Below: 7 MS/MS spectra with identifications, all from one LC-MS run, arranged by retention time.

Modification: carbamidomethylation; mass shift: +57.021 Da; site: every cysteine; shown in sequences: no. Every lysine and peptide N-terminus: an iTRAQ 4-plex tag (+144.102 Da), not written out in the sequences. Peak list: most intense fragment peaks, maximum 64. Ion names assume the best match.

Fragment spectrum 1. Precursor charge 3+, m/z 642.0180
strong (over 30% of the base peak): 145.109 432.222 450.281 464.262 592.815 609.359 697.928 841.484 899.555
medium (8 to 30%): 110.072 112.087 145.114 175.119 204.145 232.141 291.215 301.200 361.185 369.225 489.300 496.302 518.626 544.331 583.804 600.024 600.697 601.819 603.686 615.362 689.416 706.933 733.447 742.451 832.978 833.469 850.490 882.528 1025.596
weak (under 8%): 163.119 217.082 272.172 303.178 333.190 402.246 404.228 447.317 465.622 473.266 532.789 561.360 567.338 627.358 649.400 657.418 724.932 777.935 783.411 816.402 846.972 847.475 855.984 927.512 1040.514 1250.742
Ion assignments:
mz,ion
291.215,y(1) +K
447.317,y(2) +R
561.360,y(3) +N
899.555,y(6) +PQI
450.281,y(6)^2
232.141,b(1) +S
361.185,b(2) +E
432.222,b(3) +A
544.331,y(3)-NH3
657.418,y(4)-NH3
882.528,y(6)-NH3
1025.596,y(8)-H3PO4
649.400,y(9)-H3PO4^2
697.928,y(10)-H3PO4^2
733.447,y(11)-H3PO4^2
927.512,b(7)-H3PO4
464.262,b(7)-H3PO4^2
204.145,a(1)
333.190,a(2)
404.228,a(3)
609.359,precursor-H3PO4^3
112.087,immonium R-NH3
145.109,cleaved tag
Sequence: SEAPKGS(+79.97)PQINRK (confidence 99%)
Formula: C71[13C]9H139N23[15N]3O26P
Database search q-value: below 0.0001
Protein's organism: Mus musculus

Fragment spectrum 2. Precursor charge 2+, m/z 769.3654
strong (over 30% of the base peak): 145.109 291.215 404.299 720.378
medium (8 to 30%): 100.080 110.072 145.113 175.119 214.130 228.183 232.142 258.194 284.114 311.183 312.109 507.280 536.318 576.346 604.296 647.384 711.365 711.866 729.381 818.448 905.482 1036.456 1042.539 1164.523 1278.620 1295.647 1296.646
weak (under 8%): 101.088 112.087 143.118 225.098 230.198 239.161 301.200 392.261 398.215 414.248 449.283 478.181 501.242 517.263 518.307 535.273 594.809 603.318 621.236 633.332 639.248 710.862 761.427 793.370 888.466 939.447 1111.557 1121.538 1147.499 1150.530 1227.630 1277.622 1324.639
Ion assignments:
mz,ion
291.215,y(1) +K
404.299,y(2) +L
576.346,y(4) +GD
647.384,y(5) +A
761.427,y(6) +N
818.448,y(7) +G
905.482,y(8) +S
1042.539,y(9) +H
312.109,b(1) +S(+79.97)
1111.557,y(10)-H2O
311.183,b(2)-H3PO4
398.215,b(3)-H3PO4
478.181,b(3)-H2O
535.273,b(4)-H3PO4
793.370,b(7)-H3PO4
1036.456,b(10)-H3PO4
284.114,a(1)
720.378,precursor-H3PO4^2
225.098,SH internal
110.072,immonium H
145.109,cleaved tag
Sequence: S(+79.97)PSHSGNAGDLK (confidence 98%)
Formula: C55[13C]6H101N18[15N]2O24P
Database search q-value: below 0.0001
Protein's organism: Mus musculus

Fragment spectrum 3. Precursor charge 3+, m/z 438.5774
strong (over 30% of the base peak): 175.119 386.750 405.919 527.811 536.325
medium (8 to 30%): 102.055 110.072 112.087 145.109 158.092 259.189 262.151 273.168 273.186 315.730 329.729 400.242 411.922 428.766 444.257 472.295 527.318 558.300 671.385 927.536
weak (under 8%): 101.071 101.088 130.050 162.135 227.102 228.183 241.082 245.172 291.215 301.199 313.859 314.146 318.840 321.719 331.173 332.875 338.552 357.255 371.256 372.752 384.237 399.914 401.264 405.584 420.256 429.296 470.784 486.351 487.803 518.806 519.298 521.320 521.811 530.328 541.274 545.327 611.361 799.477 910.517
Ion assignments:
mz,ion
175.119,y(1) +R
262.151,y(2) +S
273.168,b(1) +Q
273.186,b(2)^2 +K
329.729,b(3)^2 +L
386.750,b(4)^2 +N
158.092,y(1)-NH3
331.173,y(3)-H3PO4
444.257,y(4)-H3PO4
558.300,y(5)-H3PO4
671.385,y(6)-H3PO4
472.295,y(7)-H3PO4^2
521.320,b(7)-H3PO4^2
245.172,a(1)
405.919,precursor-H3PO4^3
101.071,immonium Q
112.087,immonium R-NH3
145.109,cleaved tag
Sequence: QKLNLS(+79.97)SR (confidence 90%); alternatively QKLNLSS(+79.97)R (confidence 5%)
Same sequence; the site is what is uncertain.
Formula: C47[13C]6H97N16[15N]2O18P
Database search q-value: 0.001
Protein's organism: Mus musculus

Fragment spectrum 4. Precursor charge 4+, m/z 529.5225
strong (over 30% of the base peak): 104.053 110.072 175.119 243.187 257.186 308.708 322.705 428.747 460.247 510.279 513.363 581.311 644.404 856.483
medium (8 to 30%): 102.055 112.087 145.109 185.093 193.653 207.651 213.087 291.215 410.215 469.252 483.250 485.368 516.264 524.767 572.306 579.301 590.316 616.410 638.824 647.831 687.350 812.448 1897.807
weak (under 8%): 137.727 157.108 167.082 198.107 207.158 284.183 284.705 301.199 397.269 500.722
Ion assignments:
mz,ion
175.119,y(1) +R
510.279,y(4) +PTH
207.651,b(2)^2 +RI
513.363,b(3) +V
257.186,b(3)^2
644.404,b(4) +M
322.705,b(4)^2
856.483,b(6) +PD
428.747,b(6)^2
157.108,y(1)-H2O
579.301,y(5)-H3PO4
460.247,y(8)-H3PO4^2
500.722,y(8)-NH3^2
524.767,y(9)-H3PO4^2
581.311,y(10)-H3PO4^2
638.824,y(11)-H3PO4^2
687.350,y(12)-H3PO4^2
397.269,b(2)-NH3
485.368,a(3)
616.410,a(4)
167.082,PS-H2O internal
185.093,PS internal
213.087,PD internal
102.055,immonium E
104.053,immonium M
110.072,immonium H
112.087,immonium R-NH3
145.109,cleaved tag
Sequence: RIVMPDLEPSRS(+79.97)PTHR (confidence 85%); alternatively RIVMPDLEPS(+79.97)RSPTHR (confidence 10%)
Same sequence; the site is what is uncertain.
Formula: C84[13C]3H148N28[15N]O28PS
Protein's organism: Mus musculus

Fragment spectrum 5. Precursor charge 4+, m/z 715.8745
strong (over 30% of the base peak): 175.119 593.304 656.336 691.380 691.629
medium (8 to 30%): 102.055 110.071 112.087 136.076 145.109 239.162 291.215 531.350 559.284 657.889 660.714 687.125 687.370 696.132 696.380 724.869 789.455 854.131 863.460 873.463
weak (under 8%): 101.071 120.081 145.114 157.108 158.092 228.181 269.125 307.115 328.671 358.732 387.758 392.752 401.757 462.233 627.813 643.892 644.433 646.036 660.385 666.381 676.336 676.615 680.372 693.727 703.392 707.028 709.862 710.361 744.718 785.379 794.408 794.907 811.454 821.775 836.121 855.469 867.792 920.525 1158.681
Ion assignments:
mz,ion
175.119,y(1) +R
462.233,y(4) +GTE
559.284,y(5) +P
656.336,y(6) +P
328.671,y(6)^2
785.379,y(7) +E
593.304,y(10)^2 +PFR
531.350,b(2) +NK
644.433,b(3) +I
401.757,b(5)^2 +GT
1158.681,b(8) +LQD
657.889,b(9)^2 +R
157.108,y(1)-H2O
158.092,y(1)-NH3
627.813,y(11)-H3PO4^2
676.336,y(12)-H3PO4^2
724.869,y(13)-H3PO4^2
392.752,b(5)-H2O^2
789.455,b(12)-H3PO4^2
691.380,precursor-H3PO4^4
101.071,immonium Q
102.055,immonium E
112.087,immonium R-NH3
120.081,immonium F
145.109,cleaved tag
691.629,precursor-H3PO4^4+i
Sequence: NKIGTLQDRPPS(+79.97)PFREPPGTER (confidence 99%)
Formula: C116[13C]6H199N36[15N]2O39P
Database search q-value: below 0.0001
Protein's organism: Mus musculus

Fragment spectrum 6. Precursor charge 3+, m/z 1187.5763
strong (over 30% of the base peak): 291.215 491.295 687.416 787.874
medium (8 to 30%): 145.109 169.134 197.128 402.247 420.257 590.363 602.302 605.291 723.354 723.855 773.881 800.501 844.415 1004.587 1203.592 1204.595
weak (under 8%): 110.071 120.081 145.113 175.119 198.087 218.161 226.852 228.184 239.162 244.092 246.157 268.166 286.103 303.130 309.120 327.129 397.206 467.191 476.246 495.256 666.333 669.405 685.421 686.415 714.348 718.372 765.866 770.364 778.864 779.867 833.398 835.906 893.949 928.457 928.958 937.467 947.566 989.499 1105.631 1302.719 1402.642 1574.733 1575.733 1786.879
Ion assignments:
mz,ion
291.215,y(1) +K
420.257,y(2) +E
491.295,y(3) +A
590.363,y(4) +V
687.416,y(5) +P
800.501,y(6) +L
947.566,y(7) +F
1004.587,y(8) +G
1105.631,y(9) +T
937.467,y(16)^2
246.157,b(1) +T
476.246,b(3) +TE
605.291,b(4) +E
718.372,b(5) +L
833.398,b(6) +D
989.499,b(7) +R
495.256,b(7)^2
1203.592,b(9) +VD
602.302,b(9)^2
666.333,b(10)^2 +Q
723.354,b(11)^2 +N
1574.733,b(12) +E
787.874,b(12)^2
844.415,b(13)^2 +L
1786.879,b(14) +V
893.949,b(14)^2
402.247,y(2)-H2O
669.405,y(5)-H2O
1302.719,y(11)-H2O
714.348,b(11)-H2O^2
778.864,b(12)-H2O^2
835.906,b(13)-NH3^2
928.457,b(15)-H3PO4^2
218.161,a(1)
169.134,PV-CO internal
197.128,PV internal
244.092,DQ internal
268.166,PVA internal
397.206,PVAE internal
120.081,immonium F
145.109,cleaved tag
723.855,b(11)^2+i
1204.595,b(9)+i
Sequence: TTEELDRVDQNELVS(+79.97)ASESQTGFLPVAEK (confidence 95%)
Formula: C143[13C]6H243N38[15N]2O58P
Protein's organism: Mus musculus

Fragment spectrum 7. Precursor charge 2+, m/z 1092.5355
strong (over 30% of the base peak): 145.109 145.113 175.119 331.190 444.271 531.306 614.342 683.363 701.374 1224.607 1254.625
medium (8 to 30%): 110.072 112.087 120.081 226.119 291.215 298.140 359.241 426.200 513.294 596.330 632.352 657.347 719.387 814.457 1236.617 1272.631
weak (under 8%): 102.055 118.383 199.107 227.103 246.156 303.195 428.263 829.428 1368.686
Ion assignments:
mz,ion
175.119,y(1) +R
246.156,y(2) +A
359.241,y(3) +L
331.190,b(1) +W
444.271,b(2) +L
531.306,b(3) +S
632.352,b(4) +T
719.387,b(5) +S
428.263,y(4)-H3PO4
829.428,y(7)-H3PO4
1254.625,y(11)-H3PO4
513.294,b(3)-H2O
614.342,b(4)-H2O
701.374,b(5)-H2O
814.457,b(6)-H2O
303.195,a(1)
199.107,PE-CO internal
227.103,PE internal
298.140,PEA internal
426.200,PEAQ internal
102.055,immonium E
112.087,immonium R-NH3
145.109,cleaved tag
Sequence: WLSTSIPEAQWQSS(+79.97)LAR (confidence 90%); alternatively WLSTSIPEAQWQS(+79.97)SLAR (confidence 10%)
Same sequence; the site is what is uncertain.
Formula: C92[13C]3H147N25[15N]O31P
Protein's organism: Mus musculus

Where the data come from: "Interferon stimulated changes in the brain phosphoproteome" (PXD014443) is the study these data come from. organism=Mus musculus. Recorded for this sample: material: primary astrocytes; extract: singly phosphorylated peptides; fraction: 2. Enzyme: trypsin. Acquired on Q Exactive.